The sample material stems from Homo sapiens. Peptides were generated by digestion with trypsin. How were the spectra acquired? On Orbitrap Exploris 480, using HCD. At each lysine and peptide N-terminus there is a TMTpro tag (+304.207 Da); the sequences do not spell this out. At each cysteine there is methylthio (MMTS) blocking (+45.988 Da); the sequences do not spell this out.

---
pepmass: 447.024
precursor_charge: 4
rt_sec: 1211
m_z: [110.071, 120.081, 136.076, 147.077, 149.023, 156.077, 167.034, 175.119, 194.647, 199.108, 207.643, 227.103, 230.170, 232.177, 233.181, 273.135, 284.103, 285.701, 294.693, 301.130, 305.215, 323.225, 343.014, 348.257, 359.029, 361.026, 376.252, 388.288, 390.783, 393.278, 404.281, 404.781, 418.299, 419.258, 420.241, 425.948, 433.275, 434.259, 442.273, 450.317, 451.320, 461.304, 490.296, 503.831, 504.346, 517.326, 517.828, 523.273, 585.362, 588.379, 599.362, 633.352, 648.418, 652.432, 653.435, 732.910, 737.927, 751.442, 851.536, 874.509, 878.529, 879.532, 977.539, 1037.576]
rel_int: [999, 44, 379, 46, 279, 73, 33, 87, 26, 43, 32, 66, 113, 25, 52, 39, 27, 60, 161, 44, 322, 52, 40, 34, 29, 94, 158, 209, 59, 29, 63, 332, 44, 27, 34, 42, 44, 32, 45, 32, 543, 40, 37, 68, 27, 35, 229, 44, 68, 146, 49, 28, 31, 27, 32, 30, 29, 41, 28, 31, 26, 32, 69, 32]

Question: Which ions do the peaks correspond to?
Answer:
| m/z | ion |
|---|---|
| 451.320 | y1 |
| 588.379 | y2 |
| 294.693 | y2(2+) |
| 751.442 | y3 |
| 977.539 | y5 |
| 376.252 | b1 |
| 404.781 | b2(2+) |
| 517.828 | b4(2+) |
| 599.362 | b5(2+) |
| 348.257 | a1 |
| 199.108 | PE-28 internal |
| 227.103 | PE internal |
| 273.135 | YH-28 internal |
| 301.130 | YH internal |
| 110.071 | Imm-H |
| 136.076 | Imm-Y |
| 305.215 | intact tag |

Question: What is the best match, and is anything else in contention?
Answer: AKPEYHK
Chance of being right: 0.99

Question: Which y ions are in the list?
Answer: y1, y2, y3 and y5.

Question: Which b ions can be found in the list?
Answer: b1, b2, b4 and b5.

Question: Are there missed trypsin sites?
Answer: There are none.